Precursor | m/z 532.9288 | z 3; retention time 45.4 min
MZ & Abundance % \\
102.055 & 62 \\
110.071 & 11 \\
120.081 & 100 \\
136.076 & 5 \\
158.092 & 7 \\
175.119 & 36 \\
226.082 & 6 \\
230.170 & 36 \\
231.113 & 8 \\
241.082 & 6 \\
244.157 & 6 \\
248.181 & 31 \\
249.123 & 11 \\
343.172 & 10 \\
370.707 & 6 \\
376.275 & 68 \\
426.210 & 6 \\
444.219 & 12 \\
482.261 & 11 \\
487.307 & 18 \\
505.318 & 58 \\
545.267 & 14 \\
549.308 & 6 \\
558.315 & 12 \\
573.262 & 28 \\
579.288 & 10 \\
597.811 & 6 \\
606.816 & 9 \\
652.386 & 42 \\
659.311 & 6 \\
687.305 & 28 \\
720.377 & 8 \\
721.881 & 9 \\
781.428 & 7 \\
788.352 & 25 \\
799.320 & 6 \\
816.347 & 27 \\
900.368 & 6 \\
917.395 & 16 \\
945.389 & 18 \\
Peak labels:
y_1 376.28
y_2 505.32
y_3 652.39
y_4 781.43
b_3 343.17
b_4 444.22
b_5 573.26
b_6 687.31
b_7 816.35
b_8 945.39
y_2-H2O 487.31
y_2-H2O²⁺ 244.16
b_4-H2O 426.21
b_7-NH3 799.32
a_5 545.27
a_6 659.31
a_7 788.35
a_8 917.40
imm(E) 102.06
imm(F) 120.08
cleaved tag 230.17
Peptide call: RGETENEEFEK[TMT6plex]
How sure: almost certain, 99%
Formula: C64[13C]4H106N17[15N]O26
Theoretical neutral mass: 1595.7630 Da
Error: +1.0 ppm
Matched intensity: 74%
Bonds covered: 8 of 10
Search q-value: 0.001
Observed mass: 1595.765 Da
Order not fixed by the main ion series: R1-E3

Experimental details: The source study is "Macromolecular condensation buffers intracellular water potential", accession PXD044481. The sample was prepared from Mus musculus. Proteins were digested with trypsin. Fragmentation: HCD; instrument: Q Exactive.